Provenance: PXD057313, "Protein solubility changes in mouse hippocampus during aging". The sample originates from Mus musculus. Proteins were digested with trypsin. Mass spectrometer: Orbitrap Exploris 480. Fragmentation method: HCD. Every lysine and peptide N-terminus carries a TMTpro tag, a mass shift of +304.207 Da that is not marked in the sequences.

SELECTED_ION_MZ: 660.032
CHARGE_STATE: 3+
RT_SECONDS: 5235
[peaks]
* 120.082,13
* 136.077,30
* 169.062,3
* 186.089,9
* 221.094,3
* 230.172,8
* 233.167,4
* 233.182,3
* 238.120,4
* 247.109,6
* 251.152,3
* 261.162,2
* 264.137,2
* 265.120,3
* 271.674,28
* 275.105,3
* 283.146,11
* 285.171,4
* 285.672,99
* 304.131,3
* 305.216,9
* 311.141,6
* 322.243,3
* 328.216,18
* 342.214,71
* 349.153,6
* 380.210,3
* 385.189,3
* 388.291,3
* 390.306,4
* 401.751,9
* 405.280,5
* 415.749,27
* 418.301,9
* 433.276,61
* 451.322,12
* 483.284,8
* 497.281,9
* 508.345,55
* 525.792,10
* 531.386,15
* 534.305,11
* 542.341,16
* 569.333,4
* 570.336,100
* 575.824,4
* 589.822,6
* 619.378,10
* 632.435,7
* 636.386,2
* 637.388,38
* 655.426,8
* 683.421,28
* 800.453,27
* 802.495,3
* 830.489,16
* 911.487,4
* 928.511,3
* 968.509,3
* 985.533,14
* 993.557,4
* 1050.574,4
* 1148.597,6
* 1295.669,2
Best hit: QHLFYGQYEGK, probability 99%
Modifications: only the fixed ones
Calculated monoisotopic mass: 1977.0605 Da
Explained intensity: 81%
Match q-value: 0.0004
Observed mass: 1977.074 Da
Annotated peaks: imm. F at 120.082 | imm. Y at 136.077 | internal-GQ at 186.089 | internal-YG at 221.094 | internal-LF-28 at 233.167 | internal-HL at 251.152 | internal-LF at 261.162 | internal-FY-28 at 283.146 | b2(2+) at 285.672 | cleaved tag at 305.216 | internal-FY at 311.141 | b3(2+) at 342.214 | internal-YGQ at 349.153 | a1 at 405.280 | b4(2+) at 415.749 | b1 at 433.276 | y1 at 451.322 | b5(2+) at 497.281 | y2 at 508.345 | b6(2+) at 525.792 | a2 at 542.341 | b2 at 570.336 | b7(2+) at 589.822 | y3-18 at 619.378 | y3 at 637.388 | a3 at 655.426 | b3 at 683.421 | y4 at 800.453 | a4 at 802.495 | b4 at 830.489 | y5-17 at 911.487 | y5 at 928.511 | y6-17 at 968.509 | y6 at 985.533 | b5 at 993.557 | b6 at 1050.574 | y7 at 1148.597 | y8 at 1295.669